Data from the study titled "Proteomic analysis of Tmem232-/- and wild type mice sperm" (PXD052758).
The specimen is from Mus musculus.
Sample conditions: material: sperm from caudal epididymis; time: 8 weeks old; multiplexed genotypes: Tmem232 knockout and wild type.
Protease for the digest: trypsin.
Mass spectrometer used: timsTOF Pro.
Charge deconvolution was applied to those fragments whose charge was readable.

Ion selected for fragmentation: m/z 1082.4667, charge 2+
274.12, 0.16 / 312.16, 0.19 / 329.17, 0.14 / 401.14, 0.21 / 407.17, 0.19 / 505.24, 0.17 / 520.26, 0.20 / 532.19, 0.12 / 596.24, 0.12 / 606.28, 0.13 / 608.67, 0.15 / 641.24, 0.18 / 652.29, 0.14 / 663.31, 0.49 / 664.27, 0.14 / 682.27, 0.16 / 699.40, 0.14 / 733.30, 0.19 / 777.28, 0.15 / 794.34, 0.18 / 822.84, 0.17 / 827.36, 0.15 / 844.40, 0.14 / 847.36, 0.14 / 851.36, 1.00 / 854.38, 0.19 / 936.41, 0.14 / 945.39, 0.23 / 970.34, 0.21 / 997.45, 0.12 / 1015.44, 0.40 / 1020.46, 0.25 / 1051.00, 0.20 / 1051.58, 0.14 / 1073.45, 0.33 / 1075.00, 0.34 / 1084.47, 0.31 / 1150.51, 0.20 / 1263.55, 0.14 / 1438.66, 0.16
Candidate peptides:
1) C[+57.0215]VFIC[+57.0215]ENNLYGMGTSNER: fairly confident
PTMs: carbamidomethylation on C1 and carbamidomethylation on C5
Calculated mass: 2162.9183 Da
Matched intensity: 36%
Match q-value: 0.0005
Organism: Mus musculus
Neutral mass: 2162.919 Da
Assignments:
274.12, 0.16 "?" / 312.16, 0.19 "?" / 329.17, 0.14 "?" / 401.14, 0.21 "?" / 407.17, 0.19 "b3" / 505.24, 0.17 "y4" / 520.26, 0.20 "b4" / 532.19, 0.12 "?" / 596.24, 0.12 "?" / 606.28, 0.13 "y5" / 608.67, 0.15 "?" / 641.24, 0.18 "?" / 652.29, 0.14 "?" / 663.31, 0.49 "y6" / 664.27, 0.14 "?" / 682.27, 0.16 "?" / 699.40, 0.14 "?" / 733.30, 0.19 "?" / 777.28, 0.15 "?" / 794.34, 0.18 "y7" / 822.84, 0.17 "y14++" / 827.36, 0.15 "?" / 844.40, 0.14 "?" / 847.36, 0.14 "?" / 851.36, 1.00 "y8" / 854.38, 0.19 "?" / 936.41, 0.14 "?" / 945.39, 0.23 "?" / 970.34, 0.21 "?" / 997.45, 0.12 "?" / 1015.44, 0.40 "?" / 1020.46, 0.25 "?" / 1051.00, 0.20 "?" / 1051.58, 0.14 "?" / 1073.45, 0.33 "p-H2O++" / 1075.00, 0.34 "?" / 1084.47, 0.31 "?" / 1150.51, 0.20 "b9" / 1263.55, 0.14 "?" / 1438.66, 0.16 "?"